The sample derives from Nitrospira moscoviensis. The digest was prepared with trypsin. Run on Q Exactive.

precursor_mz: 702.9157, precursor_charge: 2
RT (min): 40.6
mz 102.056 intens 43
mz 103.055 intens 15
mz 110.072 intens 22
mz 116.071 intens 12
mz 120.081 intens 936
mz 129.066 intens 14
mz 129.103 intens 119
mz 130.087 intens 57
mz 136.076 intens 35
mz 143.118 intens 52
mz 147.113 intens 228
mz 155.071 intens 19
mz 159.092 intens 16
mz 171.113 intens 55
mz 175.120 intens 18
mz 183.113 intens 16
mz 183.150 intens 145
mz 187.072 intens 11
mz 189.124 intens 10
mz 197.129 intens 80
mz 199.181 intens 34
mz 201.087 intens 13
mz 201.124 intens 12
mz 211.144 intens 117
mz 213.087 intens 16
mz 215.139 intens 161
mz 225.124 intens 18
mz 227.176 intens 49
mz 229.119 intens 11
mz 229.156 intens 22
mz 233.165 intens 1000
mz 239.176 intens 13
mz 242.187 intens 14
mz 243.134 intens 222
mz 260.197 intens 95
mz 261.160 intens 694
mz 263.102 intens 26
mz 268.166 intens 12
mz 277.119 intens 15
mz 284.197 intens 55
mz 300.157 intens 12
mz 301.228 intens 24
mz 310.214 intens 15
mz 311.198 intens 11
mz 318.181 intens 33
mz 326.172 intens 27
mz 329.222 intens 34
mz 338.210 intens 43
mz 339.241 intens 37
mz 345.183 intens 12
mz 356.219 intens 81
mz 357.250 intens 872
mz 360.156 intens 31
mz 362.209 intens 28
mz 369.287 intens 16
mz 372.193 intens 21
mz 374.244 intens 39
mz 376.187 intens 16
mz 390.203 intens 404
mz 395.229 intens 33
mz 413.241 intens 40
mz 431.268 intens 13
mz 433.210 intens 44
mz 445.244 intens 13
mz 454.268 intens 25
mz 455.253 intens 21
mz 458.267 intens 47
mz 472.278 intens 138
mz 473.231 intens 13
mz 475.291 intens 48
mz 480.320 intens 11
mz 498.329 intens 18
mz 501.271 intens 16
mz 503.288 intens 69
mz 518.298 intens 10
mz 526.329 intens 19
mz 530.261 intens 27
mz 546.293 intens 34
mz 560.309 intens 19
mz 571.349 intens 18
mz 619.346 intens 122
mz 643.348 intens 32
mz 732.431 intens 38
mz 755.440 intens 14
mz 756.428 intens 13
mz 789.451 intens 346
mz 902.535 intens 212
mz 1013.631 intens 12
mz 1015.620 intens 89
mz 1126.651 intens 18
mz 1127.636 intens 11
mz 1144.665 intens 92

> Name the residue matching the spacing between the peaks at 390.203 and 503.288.
The peaks are 113.085 apart, matching leucine or isoleucine (L/I) with residue mass 113.084.

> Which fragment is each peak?
102.056 -> E immonium, 120.081 -> F immonium, 129.103 -> y_1-H2O, 130.087 -> y_1-NH3, 143.118 -> int LG-CO, 147.113 -> y_1, 171.113 -> int LG, 183.150 -> int PL-CO, 199.181 -> int IL-CO, 211.144 -> int PL, 213.087 -> int DP, 215.139 -> int LE-CO, 225.124 -> int LE-H2O, 227.176 -> int IL, 233.165 -> a_2, 242.187 -> y_2-H2O, 243.134 -> int LE, 260.197 -> y_2, 261.160 -> b_2, 263.102 -> int FD, 284.197 -> int ILG, 318.181 -> int GIF, 326.172 -> int DPL, 338.210 -> int LEI-H2O, 339.241 -> y_3-H2O, 356.219 -> int LEI, 357.250 -> y_3, 360.156 -> int FDP, 362.209 -> a_3, 372.193 -> b_3-H2O, 376.187 -> int IFD, 390.203 -> b_3, 395.229 -> y_7^2+, 413.241 -> int EILG, 431.268 -> int LGIF, 433.210 -> int GIFD, 454.268 -> y_4-H2O, 455.253 -> y_4-NH3, 472.278 -> y_4, 475.291 -> a_4, 503.288 -> b_4, 619.346 -> y_5, 732.431 -> y_6, 789.451 -> y_7, 902.535 -> y_8, 1015.620 -> y_9, 1126.651 -> y_10-H2O, 1144.665 -> y_10

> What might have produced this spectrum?
FLEILGIFDPLK
How sure: firm